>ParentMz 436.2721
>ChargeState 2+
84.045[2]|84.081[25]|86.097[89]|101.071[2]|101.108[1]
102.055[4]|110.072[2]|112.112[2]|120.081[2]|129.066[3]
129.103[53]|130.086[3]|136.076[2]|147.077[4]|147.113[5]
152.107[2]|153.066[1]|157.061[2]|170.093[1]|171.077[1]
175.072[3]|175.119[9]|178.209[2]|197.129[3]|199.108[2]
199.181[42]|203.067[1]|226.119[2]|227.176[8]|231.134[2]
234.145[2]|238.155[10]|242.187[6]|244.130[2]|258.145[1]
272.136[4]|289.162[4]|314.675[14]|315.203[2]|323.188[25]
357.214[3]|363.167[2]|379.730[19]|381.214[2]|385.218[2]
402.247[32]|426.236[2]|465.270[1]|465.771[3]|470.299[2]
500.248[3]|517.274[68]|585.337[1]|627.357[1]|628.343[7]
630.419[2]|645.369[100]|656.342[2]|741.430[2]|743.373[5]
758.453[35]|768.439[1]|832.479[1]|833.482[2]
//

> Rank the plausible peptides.
LIKN(+0.98)INR (99%)

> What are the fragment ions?
m/z 175.12: y1 +R
m/z 289.16: y2 +N
m/z 402.25: y3 +I
m/z 517.27: y4 +N(+0.98)
m/z 645.37: y5 +K
m/z 323.19: y5^2+
m/z 758.45: y6 +I
m/z 379.73: y6^2+
m/z 227.18: b2 +LI
m/z 470.30: b4 +KN(+0.98)
m/z 272.14: y2-17
m/z 385.22: y3-17
m/z 500.25: y4-17
m/z 628.34: y5-17
m/z 314.68: y5-17^2+
m/z 741.43: y6-17
m/z 199.18: a2
m/z 242.19: internal-IK
m/z 244.13: internal-KN(+0.98)
m/z 357.21: internal-IKN(+0.98)
m/z 84.08: imm K-17
m/z 86.10: imm L/I
m/z 101.11: imm K

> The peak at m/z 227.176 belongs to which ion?
Peak at m/z 227.176, assigned b2: the first 2 residues (LI), charge 1+.

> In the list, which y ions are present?
y1, y2, y3, y4, y5 and y6.